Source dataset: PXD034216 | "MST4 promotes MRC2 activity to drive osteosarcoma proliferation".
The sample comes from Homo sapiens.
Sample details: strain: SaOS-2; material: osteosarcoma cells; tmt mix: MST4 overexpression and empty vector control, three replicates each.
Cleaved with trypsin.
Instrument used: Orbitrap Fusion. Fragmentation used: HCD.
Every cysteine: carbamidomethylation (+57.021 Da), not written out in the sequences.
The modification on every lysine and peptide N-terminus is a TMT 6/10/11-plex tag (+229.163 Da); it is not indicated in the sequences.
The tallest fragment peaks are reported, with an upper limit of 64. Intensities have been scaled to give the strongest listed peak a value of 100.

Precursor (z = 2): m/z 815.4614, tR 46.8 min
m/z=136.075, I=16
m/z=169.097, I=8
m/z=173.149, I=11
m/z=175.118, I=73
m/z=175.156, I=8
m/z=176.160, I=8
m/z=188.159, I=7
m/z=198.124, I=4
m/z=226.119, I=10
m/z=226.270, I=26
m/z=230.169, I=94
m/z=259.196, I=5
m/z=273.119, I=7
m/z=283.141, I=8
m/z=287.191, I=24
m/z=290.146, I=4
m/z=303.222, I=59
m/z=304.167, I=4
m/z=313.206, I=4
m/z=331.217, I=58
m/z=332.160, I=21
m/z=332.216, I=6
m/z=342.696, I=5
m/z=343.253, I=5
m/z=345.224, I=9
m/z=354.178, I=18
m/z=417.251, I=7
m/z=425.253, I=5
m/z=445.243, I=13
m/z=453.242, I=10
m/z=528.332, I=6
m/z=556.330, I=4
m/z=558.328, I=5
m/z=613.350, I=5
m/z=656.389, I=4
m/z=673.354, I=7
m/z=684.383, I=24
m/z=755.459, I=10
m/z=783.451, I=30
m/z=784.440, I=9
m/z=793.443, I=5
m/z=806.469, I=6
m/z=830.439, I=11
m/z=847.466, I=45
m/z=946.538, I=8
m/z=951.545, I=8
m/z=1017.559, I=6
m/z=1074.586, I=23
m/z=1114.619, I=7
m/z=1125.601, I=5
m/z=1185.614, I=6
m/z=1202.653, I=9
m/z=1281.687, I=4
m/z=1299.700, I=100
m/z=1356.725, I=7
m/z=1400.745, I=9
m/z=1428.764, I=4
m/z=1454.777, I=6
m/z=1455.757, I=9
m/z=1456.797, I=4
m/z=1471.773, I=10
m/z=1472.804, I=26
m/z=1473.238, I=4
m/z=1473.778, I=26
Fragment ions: {"y1": 175.118, "y2": 290.146, "y7": 847.466, "y8": 946.538, "y9": 1017.559, "y10": 1074.586, "y11": 1202.653, "y12": 1299.700, "b1": 331.217, "b3": 556.330, "b4": 613.350, "b5": 684.383, "b6": 783.451, "b8": 951.545, "b9": 1114.619, "y2-NH3": 273.119, "y7-NH3": 830.439, "y11-NH3": 1185.614, "y12-H2O": 1281.687, "a1": 303.222, "a3": 528.332, "a5": 656.389, "a6": 755.459, "precursor-H2O++": 806.469, "internal-PA": 169.097, "internal-PQ-CO": 198.124, "internal-PQ": 226.119, "internal-PQG": 283.141, "internal-PAY": 332.160, "internal-PQGA": 354.178, "internal-PAYL": 445.243, "internal-PQGAV": 453.242, "internal-PAYLL": 558.328, "internal-PAYLLD": 673.354, "immonium Y": 136.075, "cleaved tag": 230.169}
Proposed sequence: TPQGAVPAYLLDR, probability 0.99
PTMs: only the fixed ones; Elemental formula: C71[13C]4H121N18[15N]O21; Share of listed intensity explained: 74%; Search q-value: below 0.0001; Source protein: Ribosome biogenesis protein NSA2 homolog (NSA2, O95478); Species: Homo sapiens